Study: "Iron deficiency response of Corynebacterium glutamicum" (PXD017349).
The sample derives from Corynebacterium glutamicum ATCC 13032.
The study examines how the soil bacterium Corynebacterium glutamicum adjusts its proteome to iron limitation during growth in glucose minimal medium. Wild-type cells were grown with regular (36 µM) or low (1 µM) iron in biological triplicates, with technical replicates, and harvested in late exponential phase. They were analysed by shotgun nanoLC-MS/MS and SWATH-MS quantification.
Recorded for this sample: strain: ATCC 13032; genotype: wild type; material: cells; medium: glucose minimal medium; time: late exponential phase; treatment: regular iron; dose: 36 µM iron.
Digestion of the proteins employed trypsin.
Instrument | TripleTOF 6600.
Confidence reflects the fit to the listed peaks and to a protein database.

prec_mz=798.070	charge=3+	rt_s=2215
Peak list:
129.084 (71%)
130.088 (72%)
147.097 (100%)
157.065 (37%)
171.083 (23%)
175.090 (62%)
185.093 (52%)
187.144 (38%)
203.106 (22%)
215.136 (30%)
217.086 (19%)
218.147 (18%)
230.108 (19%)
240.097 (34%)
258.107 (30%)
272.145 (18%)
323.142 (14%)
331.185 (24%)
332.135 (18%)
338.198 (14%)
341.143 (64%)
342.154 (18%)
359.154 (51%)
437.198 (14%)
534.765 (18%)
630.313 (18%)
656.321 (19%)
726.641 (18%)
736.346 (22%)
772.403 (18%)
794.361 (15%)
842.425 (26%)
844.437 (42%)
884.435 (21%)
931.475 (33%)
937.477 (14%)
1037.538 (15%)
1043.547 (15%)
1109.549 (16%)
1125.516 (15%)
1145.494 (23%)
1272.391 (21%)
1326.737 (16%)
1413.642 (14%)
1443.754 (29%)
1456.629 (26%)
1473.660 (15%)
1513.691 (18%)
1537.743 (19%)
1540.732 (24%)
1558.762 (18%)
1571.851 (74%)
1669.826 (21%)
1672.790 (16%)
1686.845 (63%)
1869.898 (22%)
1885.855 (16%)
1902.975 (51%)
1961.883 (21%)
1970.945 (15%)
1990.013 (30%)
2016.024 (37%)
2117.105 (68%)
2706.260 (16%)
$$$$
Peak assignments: 218.147 (y2 +AK), 1443.754 (y12), 1571.851 (y13 +Q), 1686.845 (y14 +D), 1902.975 (y16 +TD), 2016.024 (y17 +L), 2117.105 (y18 +T), 1109.549 (y19++ +T), 130.088 (y1-NH3), 1669.826 (y14-NH3), 258.107 (b3-H2O), 359.154 (b4-H2O)
Putative peptide: SSTTLTDDQIRDNERTEVLAK
Reliability: highly likely
Matched intensity: 28%; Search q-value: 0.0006; Order not fixed by the main ion series: T6-D7, I10-L19, A20-K21